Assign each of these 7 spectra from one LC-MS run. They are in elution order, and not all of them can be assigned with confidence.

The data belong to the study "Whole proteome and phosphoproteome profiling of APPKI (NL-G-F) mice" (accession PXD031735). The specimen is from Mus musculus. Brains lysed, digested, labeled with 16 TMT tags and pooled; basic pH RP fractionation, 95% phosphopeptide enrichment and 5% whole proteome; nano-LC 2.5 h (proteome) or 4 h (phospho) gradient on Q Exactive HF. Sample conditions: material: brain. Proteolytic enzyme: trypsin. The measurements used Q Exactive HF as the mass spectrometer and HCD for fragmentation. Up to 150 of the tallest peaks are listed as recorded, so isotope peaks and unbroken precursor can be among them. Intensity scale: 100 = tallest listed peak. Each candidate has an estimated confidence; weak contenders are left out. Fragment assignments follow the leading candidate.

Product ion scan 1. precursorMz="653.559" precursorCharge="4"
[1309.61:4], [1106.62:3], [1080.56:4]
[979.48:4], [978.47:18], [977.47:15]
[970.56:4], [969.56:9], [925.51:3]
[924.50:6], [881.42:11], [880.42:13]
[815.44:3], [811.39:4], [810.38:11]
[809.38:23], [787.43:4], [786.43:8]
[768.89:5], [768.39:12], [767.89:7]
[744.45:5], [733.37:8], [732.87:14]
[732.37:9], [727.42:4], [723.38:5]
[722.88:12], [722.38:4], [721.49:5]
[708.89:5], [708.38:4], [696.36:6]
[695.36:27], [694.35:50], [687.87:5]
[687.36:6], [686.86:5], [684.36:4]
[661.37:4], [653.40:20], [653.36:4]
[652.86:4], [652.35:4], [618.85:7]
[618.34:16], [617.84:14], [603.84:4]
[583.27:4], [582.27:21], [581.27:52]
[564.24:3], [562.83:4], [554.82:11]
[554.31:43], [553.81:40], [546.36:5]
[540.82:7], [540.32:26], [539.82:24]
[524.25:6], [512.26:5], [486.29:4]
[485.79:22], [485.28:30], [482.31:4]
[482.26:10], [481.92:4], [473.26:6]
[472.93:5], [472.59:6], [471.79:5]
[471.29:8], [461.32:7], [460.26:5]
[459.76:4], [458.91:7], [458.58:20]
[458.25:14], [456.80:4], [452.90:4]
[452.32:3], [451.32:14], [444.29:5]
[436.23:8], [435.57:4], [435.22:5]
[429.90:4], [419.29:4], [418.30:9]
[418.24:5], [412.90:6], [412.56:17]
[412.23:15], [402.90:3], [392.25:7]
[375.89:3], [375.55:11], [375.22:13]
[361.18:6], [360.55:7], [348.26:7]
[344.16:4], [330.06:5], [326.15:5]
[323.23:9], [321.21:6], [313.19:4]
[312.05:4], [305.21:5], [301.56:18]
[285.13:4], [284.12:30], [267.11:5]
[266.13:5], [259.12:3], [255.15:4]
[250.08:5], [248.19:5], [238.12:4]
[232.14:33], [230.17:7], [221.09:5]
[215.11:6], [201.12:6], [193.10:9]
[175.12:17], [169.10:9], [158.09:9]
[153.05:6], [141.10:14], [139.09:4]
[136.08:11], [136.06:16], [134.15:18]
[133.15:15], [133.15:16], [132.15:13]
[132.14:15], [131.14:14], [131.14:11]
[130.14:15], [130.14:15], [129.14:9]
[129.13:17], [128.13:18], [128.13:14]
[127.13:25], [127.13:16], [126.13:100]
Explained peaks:
mz,ion
175.12,y1
232.14,y2
361.18,y3
524.25,y4
581.27,y5
694.35,y6
809.38,y7
880.42,y8
977.47,y9
461.32,b1
744.45,b3
969.56,b5
485.28,b5(2+)
1106.62,b6
553.81,b6(2+)
617.84,b7(2+)
412.23,b7(3+)
158.09,y1-NH3
215.11,y2-NH3
344.16,y3-NH3
564.24,y5-NH3
727.42,b3-NH3
284.12,internal PAD
136.08,Imm-Y
305.21,intact tag
126.13,reporter
127.13,reporter
127.13,reporter
128.13,reporter
128.13,reporter
129.13,reporter
129.14,reporter
130.14,reporter
130.14,reporter
131.14,reporter
131.14,reporter
132.14,reporter
132.15,reporter
133.15,reporter
133.15,reporter
134.15,reporter
285.13,internal PAD isotope
412.56,b7(3+) isotope
412.90,b7(3+) 2nd isotope
485.79,b5(2+) isotope
486.29,b5(2+) 2nd isotope
554.31,b6(2+) isotope
554.82,b6(2+) 2nd isotope
582.27,y5 isotope
583.27,y5 2nd isotope
618.34,b7(2+) isotope
618.85,b7(2+) 2nd isotope
695.36,y6 isotope
696.36,y6 2nd isotope
810.38,y7 isotope
811.39,y7 2nd isotope
881.42,y8 isotope
970.56,b5 isotope
978.47,y9 isotope
979.48,y9 2nd isotope
Peptide call: [+304.2071]-RPWPQHQC[+58.0055]S[+79.9663]APADLGYEGR picked at isotope +1 (0.90)

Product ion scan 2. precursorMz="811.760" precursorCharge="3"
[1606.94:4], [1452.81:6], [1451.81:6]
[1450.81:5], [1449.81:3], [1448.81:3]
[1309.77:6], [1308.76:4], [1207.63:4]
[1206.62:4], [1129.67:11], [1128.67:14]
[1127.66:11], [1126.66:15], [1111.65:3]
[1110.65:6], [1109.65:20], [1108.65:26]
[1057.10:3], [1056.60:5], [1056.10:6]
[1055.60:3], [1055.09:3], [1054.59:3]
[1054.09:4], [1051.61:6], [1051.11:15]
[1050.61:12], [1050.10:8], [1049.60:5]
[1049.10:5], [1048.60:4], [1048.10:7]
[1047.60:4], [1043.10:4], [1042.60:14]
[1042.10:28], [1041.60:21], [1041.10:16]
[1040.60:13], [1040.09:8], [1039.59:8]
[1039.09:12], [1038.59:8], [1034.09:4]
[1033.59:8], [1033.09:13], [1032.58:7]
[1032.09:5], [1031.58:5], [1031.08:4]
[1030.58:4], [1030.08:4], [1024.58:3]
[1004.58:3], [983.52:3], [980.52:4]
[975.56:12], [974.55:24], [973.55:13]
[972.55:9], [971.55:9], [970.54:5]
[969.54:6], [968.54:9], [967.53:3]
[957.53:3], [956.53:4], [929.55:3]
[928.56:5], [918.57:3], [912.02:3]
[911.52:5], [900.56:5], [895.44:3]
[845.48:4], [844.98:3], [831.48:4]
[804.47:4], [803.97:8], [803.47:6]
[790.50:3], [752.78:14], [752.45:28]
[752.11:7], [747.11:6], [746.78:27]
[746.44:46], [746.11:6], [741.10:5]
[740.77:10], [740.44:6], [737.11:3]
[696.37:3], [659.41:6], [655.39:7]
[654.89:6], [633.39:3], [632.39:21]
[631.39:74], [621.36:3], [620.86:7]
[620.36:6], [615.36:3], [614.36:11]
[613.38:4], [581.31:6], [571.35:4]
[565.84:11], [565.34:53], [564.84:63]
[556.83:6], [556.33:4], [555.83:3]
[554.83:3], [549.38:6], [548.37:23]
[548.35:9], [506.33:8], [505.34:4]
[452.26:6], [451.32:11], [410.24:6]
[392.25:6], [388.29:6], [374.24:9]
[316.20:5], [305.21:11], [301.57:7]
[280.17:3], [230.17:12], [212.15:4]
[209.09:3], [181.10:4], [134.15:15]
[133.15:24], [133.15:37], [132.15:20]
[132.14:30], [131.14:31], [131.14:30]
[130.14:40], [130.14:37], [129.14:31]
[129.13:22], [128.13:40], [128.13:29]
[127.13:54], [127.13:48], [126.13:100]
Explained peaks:
mz,ion
451.32,y1
548.37,y2
1128.67,y7
564.84,y7(2+)
392.25,b1
548.35,b2
659.41,y3-H2O
555.83,y7-H2O(2+)
556.33,y7-NH3(2+)
1308.76,y9-H3PO4
654.89,y9-H3PO4(2+)
803.47,y12-H3PO4(2+)
631.39,b3-H3PO4
316.20,b3-H3PO4(2+)
895.44,b5-H2O
928.56,b6-H3PO4
1206.62,b8-H3PO4
452.26,internal PPTR
581.31,internal PPTRE
305.21,intact tag
126.13,reporter
127.13,reporter
127.13,reporter
128.13,reporter
128.13,reporter
129.13,reporter
129.14,reporter
130.14,reporter
130.14,reporter
131.14,reporter
131.14,reporter
132.14,reporter
132.15,reporter
133.15,reporter
133.15,reporter
134.15,reporter
549.38,y2 isotope
556.83,y7-NH3(2+) isotope
565.34,y7(2+) isotope
565.84,y7(2+) 2nd isotope
632.39,b3-H3PO4 isotope
633.39,b3-H3PO4 2nd isotope
655.39,y9-H3PO4(2+) isotope
803.97,y12-H3PO4(2+) isotope
804.47,y12-H3PO4(2+) 2nd isotope
1129.67,y7 isotope
1207.63,b8-H3PO4 isotope
1309.77,y9-H3PO4 isotope
Peptide call: [+304.2071]-SRT[+79.9663]PSLPT[+79.9663]PPTREPK[+304.2071] picked at isotope +1 (0.95)

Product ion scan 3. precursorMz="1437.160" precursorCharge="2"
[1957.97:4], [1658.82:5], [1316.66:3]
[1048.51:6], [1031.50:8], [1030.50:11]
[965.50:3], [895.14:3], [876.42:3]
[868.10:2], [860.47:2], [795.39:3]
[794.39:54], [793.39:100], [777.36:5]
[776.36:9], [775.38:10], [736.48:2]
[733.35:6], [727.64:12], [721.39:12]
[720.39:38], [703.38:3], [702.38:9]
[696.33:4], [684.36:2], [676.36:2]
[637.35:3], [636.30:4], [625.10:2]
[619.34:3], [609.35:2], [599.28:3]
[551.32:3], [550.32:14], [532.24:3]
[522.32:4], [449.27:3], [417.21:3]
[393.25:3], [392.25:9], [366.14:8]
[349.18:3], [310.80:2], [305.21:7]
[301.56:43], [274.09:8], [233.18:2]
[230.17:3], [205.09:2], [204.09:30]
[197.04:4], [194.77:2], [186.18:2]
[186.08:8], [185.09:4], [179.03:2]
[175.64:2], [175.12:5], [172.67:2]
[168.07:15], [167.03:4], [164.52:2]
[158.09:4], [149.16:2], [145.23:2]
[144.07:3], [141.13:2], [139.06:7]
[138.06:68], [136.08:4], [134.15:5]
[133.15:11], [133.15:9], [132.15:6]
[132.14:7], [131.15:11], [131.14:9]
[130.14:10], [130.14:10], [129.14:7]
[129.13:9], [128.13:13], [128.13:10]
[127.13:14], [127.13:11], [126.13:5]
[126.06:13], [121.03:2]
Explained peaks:
mz,ion
175.12,y1
349.18,y3
599.28,y5
696.33,y6
793.39,y7
1048.51,y10
392.25,b1
449.27,b2
550.32,b3
637.35,b4
158.09,y1-NH3
775.38,y7-H2O
776.36,y7-NH3
876.42,y8-H2O
1030.50,y10-H2O
619.34,b4-H2O
720.39,b5-H3PO4
522.32,a3
609.35,a4
185.09,internal PS
366.14,internal AIT[+79.9663]
532.24,internal PPSYS
136.08,Imm-Y
305.21,intact tag
126.13,reporter
127.13,reporter
127.13,reporter
128.13,reporter
128.13,reporter
129.13,reporter
129.14,reporter
130.14,reporter
130.14,reporter
131.14,reporter
131.15,reporter
132.14,reporter
132.15,reporter
133.15,reporter
133.15,reporter
134.15,reporter
393.25,b1 isotope
551.32,b3 isotope
721.39,b5-H3PO4 isotope
777.36,y7-NH3 isotope
794.39,y7 isotope
795.39,y7 2nd isotope
1031.50,y10-H2O isotope
Peptide call: [+304.2071]-SGTST[+79.9663]PTTPGSTAIT[+79.9663]PGTPPSYSSR picked at isotope +1 (0.25); else [+304.2071]-SGTST[+79.9663]PTT[+79.9663]PGSTAITPGTPPSYSSR picked at isotope +1 (0.15); else [+304.2071]-SGTST[+79.9663]PTTPGSTAITPGT[+79.9663]PPSYSSR picked at isotope +1 (0.15); else [+304.2071]-SGTST[+79.9663]PT[+79.9663]TPGSTAITPGTPPSYSSR picked at isotope +1 (0.05)
The doubt is over which residue is modified.

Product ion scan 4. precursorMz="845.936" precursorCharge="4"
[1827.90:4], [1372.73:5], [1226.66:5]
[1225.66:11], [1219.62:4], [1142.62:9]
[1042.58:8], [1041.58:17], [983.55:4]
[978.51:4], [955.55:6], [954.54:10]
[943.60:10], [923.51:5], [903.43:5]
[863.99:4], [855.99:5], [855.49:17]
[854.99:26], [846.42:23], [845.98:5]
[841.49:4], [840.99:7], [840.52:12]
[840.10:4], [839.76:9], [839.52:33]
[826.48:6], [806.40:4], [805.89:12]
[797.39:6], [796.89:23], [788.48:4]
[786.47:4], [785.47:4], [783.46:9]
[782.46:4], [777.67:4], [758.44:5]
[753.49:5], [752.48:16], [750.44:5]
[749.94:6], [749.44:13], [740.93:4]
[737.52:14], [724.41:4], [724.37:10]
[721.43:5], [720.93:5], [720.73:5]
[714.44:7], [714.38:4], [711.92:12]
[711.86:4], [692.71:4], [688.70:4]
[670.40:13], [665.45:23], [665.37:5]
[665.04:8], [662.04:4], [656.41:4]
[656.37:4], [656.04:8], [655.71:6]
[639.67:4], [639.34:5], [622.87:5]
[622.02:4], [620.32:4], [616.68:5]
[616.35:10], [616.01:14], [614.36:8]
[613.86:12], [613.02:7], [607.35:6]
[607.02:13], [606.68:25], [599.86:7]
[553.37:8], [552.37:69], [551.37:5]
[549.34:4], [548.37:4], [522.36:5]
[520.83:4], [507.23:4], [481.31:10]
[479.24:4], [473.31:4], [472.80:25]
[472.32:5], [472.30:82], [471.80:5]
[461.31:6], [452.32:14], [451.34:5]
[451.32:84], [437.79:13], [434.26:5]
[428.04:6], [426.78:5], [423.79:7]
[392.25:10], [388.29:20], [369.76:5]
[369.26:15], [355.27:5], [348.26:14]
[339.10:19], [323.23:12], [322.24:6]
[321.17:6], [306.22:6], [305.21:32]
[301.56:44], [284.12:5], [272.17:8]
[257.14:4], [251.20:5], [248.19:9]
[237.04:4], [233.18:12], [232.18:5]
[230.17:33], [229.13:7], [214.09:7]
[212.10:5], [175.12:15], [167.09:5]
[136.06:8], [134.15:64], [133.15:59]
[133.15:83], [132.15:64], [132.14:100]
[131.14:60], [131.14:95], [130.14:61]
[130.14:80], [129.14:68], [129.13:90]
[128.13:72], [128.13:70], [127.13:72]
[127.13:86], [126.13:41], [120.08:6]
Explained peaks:
mz,ion
451.32,y1
552.37,y2
665.45,y3
752.48,y4
839.52,y5
954.54,y6
1142.62,y8
737.52,b1
369.26,b1(2+)
437.79,b2(2+)
1041.58,b3
1225.66,y9-CH4SO
1372.73,y10-CH4SO
943.60,b3-H3PO4
472.30,b3-H3PO4(2+)
520.83,b4-H3PO4(2+)
549.34,b5-H3PO4(2+)
613.86,b6-H3PO4(2+)
670.40,b7-H3PO4(2+)
720.93,b8-H3PO4(2+)
749.44,b9-H3PO4(2+)
826.48,b11-H3PO4(2+)
854.99,b12-H3PO4(2+)
923.51,b13-H3PO4(2+)
212.10,internal GPG
284.12,internal PGE
120.08,Imm-F
305.21,intact tag
126.13,reporter
127.13,reporter
127.13,reporter
128.13,reporter
128.13,reporter
129.13,reporter
129.14,reporter
130.14,reporter
130.14,reporter
131.14,reporter
131.14,reporter
132.14,reporter
132.15,reporter
133.15,reporter
133.15,reporter
134.15,reporter
306.22,intact tag isotope
369.76,b1(2+) isotope
452.32,y1 isotope
472.80,b3-H3PO4(2+) isotope
473.31,b3-H3PO4(2+) 2nd isotope
553.37,y2 isotope
614.36,b6-H3PO4(2+) isotope
721.43,b8-H3PO4(2+) isotope
749.94,b9-H3PO4(2+) isotope
750.44,b9-H3PO4(2+) 2nd isotope
753.49,y4 isotope
840.52,y5 isotope
855.49,b12-H3PO4(2+) isotope
855.99,b12-H3PO4(2+) 2nd isotope
955.55,y6 isotope
1042.58,b3 isotope
1226.66,y9-CH4SO isotope
Peptide call: [+304.2071]-K[+304.2071]HS[+79.9663]PGEITGPGGHFM[+15.9949]TSDSSLTK[+304.2071] picked at isotope +1 (0.99)

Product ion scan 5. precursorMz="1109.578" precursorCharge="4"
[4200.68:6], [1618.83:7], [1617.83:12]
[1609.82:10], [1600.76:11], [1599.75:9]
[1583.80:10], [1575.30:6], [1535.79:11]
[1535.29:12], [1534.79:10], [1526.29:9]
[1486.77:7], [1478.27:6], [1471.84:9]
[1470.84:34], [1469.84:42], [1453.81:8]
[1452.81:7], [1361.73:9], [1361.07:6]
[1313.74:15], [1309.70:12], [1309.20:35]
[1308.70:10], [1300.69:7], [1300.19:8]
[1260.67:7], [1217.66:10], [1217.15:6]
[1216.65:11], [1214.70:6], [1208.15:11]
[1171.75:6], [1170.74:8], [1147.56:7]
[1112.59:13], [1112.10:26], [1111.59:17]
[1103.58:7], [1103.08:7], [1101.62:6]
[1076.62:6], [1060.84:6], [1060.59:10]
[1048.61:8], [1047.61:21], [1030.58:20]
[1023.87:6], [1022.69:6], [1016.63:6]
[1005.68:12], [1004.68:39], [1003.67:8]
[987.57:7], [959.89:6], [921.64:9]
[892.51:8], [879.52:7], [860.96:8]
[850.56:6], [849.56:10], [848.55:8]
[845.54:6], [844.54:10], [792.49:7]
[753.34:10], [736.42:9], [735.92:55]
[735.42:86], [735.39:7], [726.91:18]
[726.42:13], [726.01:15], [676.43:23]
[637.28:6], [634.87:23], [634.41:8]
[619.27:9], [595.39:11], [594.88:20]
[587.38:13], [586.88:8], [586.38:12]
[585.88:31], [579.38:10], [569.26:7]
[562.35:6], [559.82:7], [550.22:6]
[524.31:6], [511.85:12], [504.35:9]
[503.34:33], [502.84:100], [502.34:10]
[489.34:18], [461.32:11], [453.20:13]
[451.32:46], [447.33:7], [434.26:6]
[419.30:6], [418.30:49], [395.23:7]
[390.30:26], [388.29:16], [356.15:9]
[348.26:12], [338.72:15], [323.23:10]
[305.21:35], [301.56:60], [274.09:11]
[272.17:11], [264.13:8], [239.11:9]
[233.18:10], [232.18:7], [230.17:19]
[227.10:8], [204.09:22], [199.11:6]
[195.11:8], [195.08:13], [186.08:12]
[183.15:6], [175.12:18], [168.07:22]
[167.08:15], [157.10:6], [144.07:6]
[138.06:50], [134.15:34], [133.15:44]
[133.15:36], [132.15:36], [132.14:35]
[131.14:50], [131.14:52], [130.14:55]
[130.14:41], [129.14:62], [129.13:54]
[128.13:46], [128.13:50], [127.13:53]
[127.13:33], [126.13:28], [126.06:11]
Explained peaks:
mz,ion
175.12,y1
272.17,y2
792.49,y7
879.52,y8
1047.61,y10
524.31,y10(2+)
559.82,y11(2+)
1469.84,y14
735.42,y14(2+)
1111.59,y22(2+)
1216.65,y24(2+)
418.30,b1
489.34,b2
921.64,b3
461.32,b3(2+)
1022.69,b4
511.85,b4(2+)
1030.58,y10-NH3
1101.62,y11-NH3
1214.70,y12-NH3
1452.81,y14-NH3
726.42,y14-H2O(2+)
726.91,y14-NH3(2+)
1103.08,y22-NH3(2+)
1208.15,y24-NH3(2+)
1004.68,b4-H2O
502.84,b4-H2O(2+)
594.88,b6-H3PO4(2+)
634.87,b6-H2O(2+)
860.96,b10-H2O(2+)
390.30,a1
195.11,internal PP
199.11,internal TP
227.10,internal PE
239.11,internal HT
356.15,internal PEE
395.23,internal PLPS
453.20,internal PPEE
504.35,internal AK[+304.2071]
569.26,internal PTASPN[+0.9840]
305.21,intact tag
126.13,reporter
127.13,reporter
127.13,reporter
128.13,reporter
128.13,reporter
129.13,reporter
129.14,reporter
130.14,reporter
130.14,reporter
131.14,reporter
131.14,reporter
132.14,reporter
132.15,reporter
133.15,reporter
133.15,reporter
134.15,reporter
419.30,b1 isotope
503.34,b4-H2O(2+) isotope
595.39,b6-H3PO4(2+) isotope
735.92,y14(2+) isotope
736.42,y14(2+) 2nd isotope
1005.68,b4-H2O isotope
1048.61,y10 isotope
1103.58,y22-NH3(2+) isotope
1112.10,y22(2+) isotope
1112.59,y22(2+) 2nd isotope
1217.15,y24(2+) isotope
1217.66,y24(2+) 2nd isotope
1453.81,y14-NH3 isotope
1470.84,y14 isotope
1471.84,y14 2nd isotope
Peptide call: [+304.2071]-IAK[+304.2071]TPS[+79.9663]PPEEPS[+79.9663]PLPSPTASPN[+0.9840]HTLAPASPAPVRPR picked at isotope +1 (0.85)

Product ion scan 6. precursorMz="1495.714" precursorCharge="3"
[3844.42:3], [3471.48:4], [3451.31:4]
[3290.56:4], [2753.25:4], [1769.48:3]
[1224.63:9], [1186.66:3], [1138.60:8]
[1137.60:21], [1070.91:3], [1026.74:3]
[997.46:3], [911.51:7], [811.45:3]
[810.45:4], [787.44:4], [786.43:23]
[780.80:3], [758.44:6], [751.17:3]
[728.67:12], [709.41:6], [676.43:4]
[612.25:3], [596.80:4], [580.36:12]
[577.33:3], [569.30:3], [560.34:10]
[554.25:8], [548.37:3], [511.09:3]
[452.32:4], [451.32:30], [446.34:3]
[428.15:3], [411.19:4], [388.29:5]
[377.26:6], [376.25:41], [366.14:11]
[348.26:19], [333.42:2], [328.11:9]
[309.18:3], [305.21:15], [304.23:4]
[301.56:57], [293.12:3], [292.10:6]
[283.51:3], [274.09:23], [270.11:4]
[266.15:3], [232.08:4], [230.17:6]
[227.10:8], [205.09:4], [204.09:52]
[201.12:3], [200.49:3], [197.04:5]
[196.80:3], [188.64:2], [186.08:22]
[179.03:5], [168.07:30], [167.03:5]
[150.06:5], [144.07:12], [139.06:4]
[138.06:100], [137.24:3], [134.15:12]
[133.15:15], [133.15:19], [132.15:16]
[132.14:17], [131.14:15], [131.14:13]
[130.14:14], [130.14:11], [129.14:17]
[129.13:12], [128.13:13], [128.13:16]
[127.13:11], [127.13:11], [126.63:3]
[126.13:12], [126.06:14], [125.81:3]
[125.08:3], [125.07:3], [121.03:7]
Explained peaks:
mz,ion
451.32,y1
580.36,y2
709.41,y3
810.45,y4
911.51,y5
1137.60,y7
569.30,y7(2+)
1224.63,y8
376.25,b1
560.34,b3
786.43,b5
348.26,a1
758.44,a5
328.11,internal PDD
411.19,internal PSPE
554.25,internal PPTEE
305.21,intact tag
126.13,reporter
127.13,reporter
127.13,reporter
128.13,reporter
128.13,reporter
129.13,reporter
129.14,reporter
130.14,reporter
130.14,reporter
131.14,reporter
131.14,reporter
132.14,reporter
132.15,reporter
133.15,reporter
133.15,reporter
134.15,reporter
377.26,b1 isotope
452.32,y1 isotope
787.44,b5 isotope
811.45,y4 isotope
1138.60,y7 isotope
Peptide call: [+304.2071]-APSPEPPTEEVAAETNST[+79.9663]PDDLEAQDALSPETTEEK[+304.2071] picked at isotope +1 (0.50); else [+304.2071]-APSPEPPTEEVAAETNS[+79.9663]TPDDLEAQDALSPETTEEK[+304.2071] picked at isotope +1 (0.20); else [+304.2071]-APSPEPPTEEVAAET[+79.9663]NSTPDDLEAQDALSPETTEEK[+304.2071] picked at isotope +1 (0.10); else [+304.2071]-APSPEPPT[+79.9663]EEVAAETNSTPDDLEAQDALSPETTEEK[+304.2071] picked at isotope +1 (0.05)
The doubt is over which residue is modified.

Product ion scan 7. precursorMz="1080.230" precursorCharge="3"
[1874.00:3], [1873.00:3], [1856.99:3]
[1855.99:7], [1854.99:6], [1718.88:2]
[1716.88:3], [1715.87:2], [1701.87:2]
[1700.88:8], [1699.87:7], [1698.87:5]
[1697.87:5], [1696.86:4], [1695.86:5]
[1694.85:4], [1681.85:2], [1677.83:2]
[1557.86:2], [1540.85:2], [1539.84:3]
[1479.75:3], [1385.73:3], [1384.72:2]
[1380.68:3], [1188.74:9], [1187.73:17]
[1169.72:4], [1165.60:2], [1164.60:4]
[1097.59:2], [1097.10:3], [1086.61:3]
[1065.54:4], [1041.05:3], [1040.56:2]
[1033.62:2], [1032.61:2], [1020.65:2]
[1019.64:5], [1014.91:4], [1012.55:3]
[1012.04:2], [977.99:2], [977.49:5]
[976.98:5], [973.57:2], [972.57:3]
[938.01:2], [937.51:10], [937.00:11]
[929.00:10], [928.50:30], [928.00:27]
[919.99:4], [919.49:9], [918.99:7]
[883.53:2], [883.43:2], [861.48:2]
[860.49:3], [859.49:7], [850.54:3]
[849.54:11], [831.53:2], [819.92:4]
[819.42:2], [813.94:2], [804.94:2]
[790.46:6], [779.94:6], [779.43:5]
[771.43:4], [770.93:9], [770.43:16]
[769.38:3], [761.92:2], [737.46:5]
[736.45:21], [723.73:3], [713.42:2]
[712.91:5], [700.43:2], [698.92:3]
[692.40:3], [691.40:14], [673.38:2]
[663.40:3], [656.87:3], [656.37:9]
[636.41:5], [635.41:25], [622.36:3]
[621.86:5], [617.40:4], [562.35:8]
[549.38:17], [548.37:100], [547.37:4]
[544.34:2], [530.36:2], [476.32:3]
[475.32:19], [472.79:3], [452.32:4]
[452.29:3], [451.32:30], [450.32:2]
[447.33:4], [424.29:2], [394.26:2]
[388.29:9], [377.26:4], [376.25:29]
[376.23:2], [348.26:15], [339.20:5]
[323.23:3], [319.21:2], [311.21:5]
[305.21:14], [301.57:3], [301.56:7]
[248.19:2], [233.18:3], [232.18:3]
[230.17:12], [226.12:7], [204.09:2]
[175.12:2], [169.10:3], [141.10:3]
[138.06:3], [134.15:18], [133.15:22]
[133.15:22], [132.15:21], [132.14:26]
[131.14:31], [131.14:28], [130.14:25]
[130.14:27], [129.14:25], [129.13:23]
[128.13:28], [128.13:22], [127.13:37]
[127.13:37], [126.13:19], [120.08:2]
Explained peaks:
mz,ion
451.32,y1
548.37,y2
635.41,y3
736.45,y4
849.54,y5
1019.64,y7
1187.73,y9
1697.87,y13
376.25,b1
475.32,b2
562.35,b3
691.40,b4
790.46,b5
530.36,y2-H2O
617.40,y3-H2O
831.53,y5-H2O
1169.72,y9-H2O
544.34,b3-H2O
673.38,b4-H2O
859.49,b6-H3PO4
972.57,b7-H3PO4
1086.61,b8-H3PO4
621.86,b9-H3PO4(2+)
1557.86,b12-H3PO4
779.43,b12-H3PO4(2+)
819.42,b12-H2O(2+)
976.98,b15-H3PO4(2+)
348.26,a1
447.33,a2
663.40,a4
141.10,internal PA-CO
169.10,internal PA
226.12,internal PAG
339.20,internal PAGL
452.29,internal PAGLL
305.21,intact tag
126.13,reporter
127.13,reporter
127.13,reporter
128.13,reporter
128.13,reporter
129.13,reporter
129.14,reporter
130.14,reporter
130.14,reporter
131.14,reporter
131.14,reporter
132.14,reporter
132.15,reporter
133.15,reporter
133.15,reporter
134.15,reporter
377.26,b1 isotope
452.32,y1 isotope
476.32,b2 isotope
549.38,y2 isotope
622.36,b9-H3PO4(2+) isotope
636.41,y3 isotope
692.40,b4 isotope
737.46,y4 isotope
779.94,b12-H3PO4(2+) isotope
819.92,b12-H2O(2+) isotope
850.54,y5 isotope
860.49,b6-H3PO4 isotope
973.57,b7-H3PO4 isotope
977.49,b15-H3PO4(2+) isotope
977.99,b15-H3PO4(2+) 2nd isotope
1020.65,y7 isotope
1188.74,y9 isotope
1698.87,y13 isotope
1699.87,y13 2nd isotope
1700.88,y13 3rd isotope
Peptide call: [+304.2071]-AVSEVS[+79.9663]INRSLDS[+79.9663]LDPAGLLTSPK[+304.2071] picked at isotope +1 (0.95)